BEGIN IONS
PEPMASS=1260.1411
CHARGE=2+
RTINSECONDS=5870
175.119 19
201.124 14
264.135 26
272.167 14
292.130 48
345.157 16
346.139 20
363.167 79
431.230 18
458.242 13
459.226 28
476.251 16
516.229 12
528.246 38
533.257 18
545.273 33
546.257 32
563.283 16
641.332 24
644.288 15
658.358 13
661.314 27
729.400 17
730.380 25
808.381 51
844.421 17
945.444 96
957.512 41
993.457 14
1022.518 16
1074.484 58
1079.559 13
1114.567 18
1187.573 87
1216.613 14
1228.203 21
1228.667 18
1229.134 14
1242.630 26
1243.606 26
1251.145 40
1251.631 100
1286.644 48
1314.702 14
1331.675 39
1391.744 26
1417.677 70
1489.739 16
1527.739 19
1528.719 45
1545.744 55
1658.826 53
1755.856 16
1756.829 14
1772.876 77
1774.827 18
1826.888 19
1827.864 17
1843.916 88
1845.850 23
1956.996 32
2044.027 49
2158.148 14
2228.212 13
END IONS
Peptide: QYALSLANLQMVLEHFQQEEK
Chance of being right: 0.99
Chemical formula: C112H175N29O35S
Mass error: +6.0 ppm
Share of listed intensity explained: 79%
Cleavages seen: 16 of 20
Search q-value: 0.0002
Neutral mass: 2518.268 Da
Residues whose order the peaks leave open: Q1-Y2, Q18-K21
Peak labels:
- y4, 533.257
- y5 +Q, 661.314
- y6 +F, 808.381
- y7 +H, 945.444
- y8 +E, 1074.484
- y9 +L, 1187.573
- y10 +V, 1286.644
- y11 +M, 1417.677
- y12 +Q, 1545.744
- y13 +L, 1658.826
- y14 +N, 1772.876
- y15 +A, 1843.916
- y16 +L, 1956.996
- y17 +S, 2044.027
- y17^2, 1022.518
- y19^2 +AL, 1114.567
- b2 +QY, 292.130
- b3 +A, 363.167
- b4 +L, 476.251
- b5 +S, 563.283
- y4-NH3, 516.229
- y5-NH3, 644.288
- y12-H2O, 1527.739
- y12-NH3, 1528.719
- y14-NH3, 1755.856
- y15-NH3, 1826.888
- b3-H2O, 345.157
- b3-NH3, 346.139
- b4-H2O, 458.242
- b4-NH3, 459.226
- b5-H2O, 545.273
- b5-NH3, 546.257
- b6-H2O, 658.358
- b7-H2O, 729.400
- b7-NH3, 730.380
- b8-NH3, 844.421
- b9-NH3, 957.512
- b11-NH3, 1216.613
- b12-H2O, 1314.702
- a2, 264.135
- parent-H2O^2, 1251.145
- parent-NH3^2, 1251.631
- internal LS, 201.124

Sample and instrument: Organism(s): Homo sapiens. Sample details: material: anti-Flag immunoprecipitate from whole-cell lysate; extract: Flag affinity pull-down, SDS-PAGE gel bands. The digesting enzyme was trypsin. Acquired on Q Exactive HF with HCD.